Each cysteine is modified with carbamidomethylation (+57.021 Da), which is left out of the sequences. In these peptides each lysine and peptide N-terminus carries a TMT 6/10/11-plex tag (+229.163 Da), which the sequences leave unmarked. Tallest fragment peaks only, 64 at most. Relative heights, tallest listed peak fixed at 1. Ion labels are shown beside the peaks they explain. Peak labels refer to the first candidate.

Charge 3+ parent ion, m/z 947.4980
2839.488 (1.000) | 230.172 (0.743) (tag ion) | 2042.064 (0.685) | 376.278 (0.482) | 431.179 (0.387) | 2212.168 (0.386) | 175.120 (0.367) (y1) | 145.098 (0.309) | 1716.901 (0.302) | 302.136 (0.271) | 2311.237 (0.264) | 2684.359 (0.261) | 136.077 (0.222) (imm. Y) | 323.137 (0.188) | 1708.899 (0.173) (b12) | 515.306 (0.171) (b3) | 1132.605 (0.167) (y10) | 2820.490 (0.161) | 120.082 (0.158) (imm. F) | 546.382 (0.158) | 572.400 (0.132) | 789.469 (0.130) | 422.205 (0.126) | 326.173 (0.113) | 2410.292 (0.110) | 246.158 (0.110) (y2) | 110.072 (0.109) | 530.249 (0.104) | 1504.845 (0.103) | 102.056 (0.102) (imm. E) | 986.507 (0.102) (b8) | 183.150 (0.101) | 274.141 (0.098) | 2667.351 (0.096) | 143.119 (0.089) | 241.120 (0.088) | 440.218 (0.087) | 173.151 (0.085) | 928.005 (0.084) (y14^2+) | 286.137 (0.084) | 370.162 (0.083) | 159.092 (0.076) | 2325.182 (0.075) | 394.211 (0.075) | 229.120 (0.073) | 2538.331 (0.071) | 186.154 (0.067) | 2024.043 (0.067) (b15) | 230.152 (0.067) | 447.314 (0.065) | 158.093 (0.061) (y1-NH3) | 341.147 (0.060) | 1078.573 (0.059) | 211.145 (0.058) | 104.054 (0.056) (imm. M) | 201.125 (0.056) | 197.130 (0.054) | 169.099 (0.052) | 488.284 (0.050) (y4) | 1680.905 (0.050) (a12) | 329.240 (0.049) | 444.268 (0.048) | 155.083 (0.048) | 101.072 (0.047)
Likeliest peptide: GLDLGADDYMAKPFALSELEAR
Conf.: 90%
PTMs: only the fixed ones
Intensity explained: 26%
Taxon: Cupriavidus necator
Order not fixed by the main ion series: G1-D3, L4-D8, Y9-K12, P13-A15, L16-E18, L19-E20

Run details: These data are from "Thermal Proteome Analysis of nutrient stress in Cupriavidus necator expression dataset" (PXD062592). Sample: Cupriavidus necator H16. The sample: strain: H16; material: cells. The enzyme used for digestion was trypsin. Measured on Q Exactive. Fragments with a clear isotope pattern were recalculated as singly charged ions.